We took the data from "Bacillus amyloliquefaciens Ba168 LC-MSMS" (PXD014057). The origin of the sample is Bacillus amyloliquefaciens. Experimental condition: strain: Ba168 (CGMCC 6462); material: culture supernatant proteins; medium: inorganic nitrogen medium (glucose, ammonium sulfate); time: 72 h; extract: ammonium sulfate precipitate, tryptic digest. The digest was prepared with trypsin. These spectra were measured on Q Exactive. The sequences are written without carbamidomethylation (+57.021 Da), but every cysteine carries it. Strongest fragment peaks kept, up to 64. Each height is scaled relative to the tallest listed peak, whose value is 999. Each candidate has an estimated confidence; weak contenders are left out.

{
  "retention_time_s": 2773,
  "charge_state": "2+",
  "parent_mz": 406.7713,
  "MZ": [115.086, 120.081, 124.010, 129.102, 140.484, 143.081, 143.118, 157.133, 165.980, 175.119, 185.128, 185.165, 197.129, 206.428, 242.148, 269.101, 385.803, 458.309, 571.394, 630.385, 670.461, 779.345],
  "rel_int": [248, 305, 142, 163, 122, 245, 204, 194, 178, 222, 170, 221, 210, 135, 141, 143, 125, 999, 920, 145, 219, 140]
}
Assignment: AAVIALVR (prob. 99%)
Modifications: none
Monoisotopic mass: 811.5280 Da
Error: +0.1 ppm
Cleavages seen: 4 of 7
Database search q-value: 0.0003
Neutral mass: 811.528 Da
Order taken from the database: A5-V7
Assigned peaks:
  175.119 y1 +R
  458.309 y4 +ALV
  571.394 y5 +I
  670.461 y6 +V
  143.081 b2 +AA
  242.148 b3 +V
  115.086 a2
  157.133 internal IA-CO
  185.128 internal IA